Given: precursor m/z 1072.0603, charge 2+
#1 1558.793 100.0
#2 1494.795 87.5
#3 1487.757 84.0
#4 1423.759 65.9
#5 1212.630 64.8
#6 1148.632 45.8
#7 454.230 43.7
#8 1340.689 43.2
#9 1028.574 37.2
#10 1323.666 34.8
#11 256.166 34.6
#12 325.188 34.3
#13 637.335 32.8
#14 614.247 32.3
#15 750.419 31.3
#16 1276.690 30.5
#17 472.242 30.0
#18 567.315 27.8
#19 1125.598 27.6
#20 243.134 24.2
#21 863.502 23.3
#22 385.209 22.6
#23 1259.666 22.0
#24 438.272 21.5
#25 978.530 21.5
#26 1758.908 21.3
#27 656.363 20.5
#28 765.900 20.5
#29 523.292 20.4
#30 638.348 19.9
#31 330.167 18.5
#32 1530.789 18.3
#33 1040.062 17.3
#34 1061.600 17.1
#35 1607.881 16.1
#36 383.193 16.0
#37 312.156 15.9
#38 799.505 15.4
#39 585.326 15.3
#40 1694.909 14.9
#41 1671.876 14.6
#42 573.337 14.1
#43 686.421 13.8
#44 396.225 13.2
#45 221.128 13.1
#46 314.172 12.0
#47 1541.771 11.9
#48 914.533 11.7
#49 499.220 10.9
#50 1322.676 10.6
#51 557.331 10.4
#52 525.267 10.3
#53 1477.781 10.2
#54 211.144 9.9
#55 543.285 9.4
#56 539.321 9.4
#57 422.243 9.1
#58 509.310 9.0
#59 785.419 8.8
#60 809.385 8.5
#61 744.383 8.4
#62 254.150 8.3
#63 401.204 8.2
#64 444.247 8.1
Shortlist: {"AALESIAFQSFDILNTM(ox)KK": "99%"}
Modified residues: oxidation on M17; Mass error: +1.4 ppm; Observed mass: 2142.106 Da; Order not shown by the fragments: A1-L3, M17-K19
Annotation: y3 at 422.243, y4 at 523.292, y5 at 637.335, y6 at 750.419, y7 at 863.502, y8 at 978.530, y9 at 1125.598, y10 at 1212.630, y11 at 1340.689, y12 at 1487.757, y12²⁺ at 744.383, y13 at 1558.793, y14 at 1671.876, y15 at 1758.908, b3 at 256.166, b4 at 385.209, b5 at 472.242, b6 at 585.326, b7 at 656.363, y5-CH4SO at 573.337, y6-CH4SO at 686.421, y7-CH4SO at 799.505, y8-CH4SO at 914.533, y9-CH4SO at 1061.600, y10-CH4SO at 1148.632, y11-CH4SO at 1276.690, y11-H2O at 1322.676, y11-NH3 at 1323.666, y12-CH4SO at 1423.759, y13-CH4SO at 1494.795, y13-NH3 at 1541.771, y14-CH4SO at 1607.881, y15-CH4SO at 1694.909, b5-H2O at 454.230, b6-H2O at 567.315, b7-H2O at 638.348, b8-H2O at 785.419, a5 at 444.247, a6 at 557.331, prec-CH4SO²⁺ at 1040.062, internal-LE at 243.134, internal-LES-H2O at 312.156, internal-ALE at 314.172, internal-LES at 330.167, internal-ALES at 401.204

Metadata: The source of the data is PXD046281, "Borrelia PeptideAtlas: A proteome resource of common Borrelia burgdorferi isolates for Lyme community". Sample organism: Borreliella burgdorferi. Recorded for this sample: run type: fraction series; strain: B31-5A4; extract: total proteome, high pH reversed-phase fractionation; fraction: fraction 2.